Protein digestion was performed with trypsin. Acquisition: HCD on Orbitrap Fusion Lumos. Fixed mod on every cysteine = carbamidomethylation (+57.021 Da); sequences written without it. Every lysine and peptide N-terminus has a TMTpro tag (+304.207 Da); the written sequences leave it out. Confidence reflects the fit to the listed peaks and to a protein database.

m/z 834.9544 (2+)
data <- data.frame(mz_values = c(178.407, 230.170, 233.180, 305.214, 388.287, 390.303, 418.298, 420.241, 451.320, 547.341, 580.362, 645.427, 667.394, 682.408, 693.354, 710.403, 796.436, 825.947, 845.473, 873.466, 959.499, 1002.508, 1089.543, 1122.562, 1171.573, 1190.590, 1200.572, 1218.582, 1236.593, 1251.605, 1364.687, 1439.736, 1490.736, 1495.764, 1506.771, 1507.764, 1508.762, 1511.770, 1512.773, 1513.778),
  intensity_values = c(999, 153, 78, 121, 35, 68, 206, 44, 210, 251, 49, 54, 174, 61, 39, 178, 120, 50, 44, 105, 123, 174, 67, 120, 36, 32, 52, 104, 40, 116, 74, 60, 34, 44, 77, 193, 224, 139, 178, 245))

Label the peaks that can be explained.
{"y1 +K": 451.320, "y2 +E": 580.362, "y3 +S": 667.394, "y4 +E": 796.436, "y5 +Y": 959.499, "y6 +Y": 1122.562, "y7 +E": 1251.605, "b1 +L": 418.298, "b2 +E": 547.341, "b3 +Y": 710.403, "b4 +Y": 873.466, "b5 +E": 1002.508, "b6 +S": 1089.543, "b7 +E": 1218.582, "b7-H2O": 1200.572, "a1": 390.303, "a3": 682.408, "a4": 845.473, "a7": 1190.590, "precursor-H2O^2+": 825.947, "cleaved tag": 305.214}

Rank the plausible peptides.
LEYYESEK
Chance of being right: 0.99

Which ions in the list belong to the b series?
b1, b2, b3, b4, b5, b6 and b7.